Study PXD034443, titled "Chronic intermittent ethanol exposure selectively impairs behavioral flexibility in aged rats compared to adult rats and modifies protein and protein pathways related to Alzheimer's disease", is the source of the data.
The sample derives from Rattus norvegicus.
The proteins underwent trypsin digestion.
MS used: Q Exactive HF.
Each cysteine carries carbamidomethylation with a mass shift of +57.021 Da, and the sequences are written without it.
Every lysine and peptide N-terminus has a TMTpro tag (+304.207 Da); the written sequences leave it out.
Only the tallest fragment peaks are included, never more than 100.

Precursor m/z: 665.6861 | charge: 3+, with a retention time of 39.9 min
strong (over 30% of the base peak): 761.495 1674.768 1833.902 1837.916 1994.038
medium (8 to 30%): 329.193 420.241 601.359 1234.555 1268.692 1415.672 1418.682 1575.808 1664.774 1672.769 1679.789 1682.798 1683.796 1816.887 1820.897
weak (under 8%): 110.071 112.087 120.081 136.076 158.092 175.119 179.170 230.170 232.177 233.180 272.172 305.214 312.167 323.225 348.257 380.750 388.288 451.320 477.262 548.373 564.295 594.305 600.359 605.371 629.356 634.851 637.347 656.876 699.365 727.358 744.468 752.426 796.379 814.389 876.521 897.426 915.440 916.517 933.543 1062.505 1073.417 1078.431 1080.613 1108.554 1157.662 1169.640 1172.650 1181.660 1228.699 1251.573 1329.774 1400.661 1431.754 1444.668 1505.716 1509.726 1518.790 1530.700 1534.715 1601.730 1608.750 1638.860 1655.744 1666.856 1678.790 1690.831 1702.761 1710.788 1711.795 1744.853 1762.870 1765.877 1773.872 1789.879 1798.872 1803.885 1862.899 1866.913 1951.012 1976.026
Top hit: DGSYSTFGDKPGR, 99%
PTMs: only the fixed ones; Elemental formula: C75[13C]14H137N19[15N]4O28; Calculated monoisotopic mass: 1994.0354 Da; Cleavages seen: 11 of 12; Order taken from the database: P11-G12
Fragment assignments: 112.087 [imm(R-NH3)]; 120.081 [imm(F)]; 136.076 [imm(Y)]; 158.092 [y1-NH3]; 175.119 [y1]; 305.214 [intact tag]; 312.167 [y3-NH3]; 329.193 [y3]; 420.241 [b1]; 477.262 [b2]; 564.295 [b3]; 634.851 [y9²⁺]; 699.365 [a4]; 727.358 [b4]; 744.468 [y4-NH3]; 752.426 [int. FGDK]; 761.495 [y4]; 796.379 [b5-H2O]; 814.389 [b5]; 876.521 [y5]; 897.426 [b6-H2O]; 915.440 [b6]; 916.517 [y6-NH3]; 933.543 [y6]; 1062.505 [b7]; 1080.613 [y7]; 1181.660 [y8]; 1234.555 [b9]; 1268.692 [y9]; 1431.754 [y10]; 1518.790 [y11]; 1575.808 [y12]; 1638.860 [a10]; 1666.856 [b10]